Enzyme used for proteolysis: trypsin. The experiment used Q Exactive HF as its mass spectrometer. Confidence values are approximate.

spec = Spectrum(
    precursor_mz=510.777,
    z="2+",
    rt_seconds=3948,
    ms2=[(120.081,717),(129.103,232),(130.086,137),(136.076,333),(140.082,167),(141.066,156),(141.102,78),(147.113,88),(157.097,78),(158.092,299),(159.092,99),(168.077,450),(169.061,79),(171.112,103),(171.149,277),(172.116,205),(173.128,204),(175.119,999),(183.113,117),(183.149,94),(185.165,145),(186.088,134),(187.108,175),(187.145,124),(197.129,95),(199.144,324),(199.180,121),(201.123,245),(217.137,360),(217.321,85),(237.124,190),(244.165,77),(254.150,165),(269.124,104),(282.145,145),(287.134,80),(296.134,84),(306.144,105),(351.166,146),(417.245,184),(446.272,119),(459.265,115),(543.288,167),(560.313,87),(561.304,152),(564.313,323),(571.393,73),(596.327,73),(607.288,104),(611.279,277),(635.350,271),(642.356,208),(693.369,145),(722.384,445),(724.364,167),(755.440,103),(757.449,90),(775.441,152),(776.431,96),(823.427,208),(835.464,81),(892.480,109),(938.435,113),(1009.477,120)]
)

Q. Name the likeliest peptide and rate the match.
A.
- QGLSAFIER [confident]

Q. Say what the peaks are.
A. y1 175.119 | immonium F 120.081 | b2-H2O 168.077 | y6 722.384 | y4 564.313 | a2 158.092 | y5 635.350 | y3 417.245 | b3-NH3 282.145 | b2 186.088 | y8 892.480 | int. SAF 306.144 | y7 835.464 | y2-NH3 287.134 | b2-NH3 169.061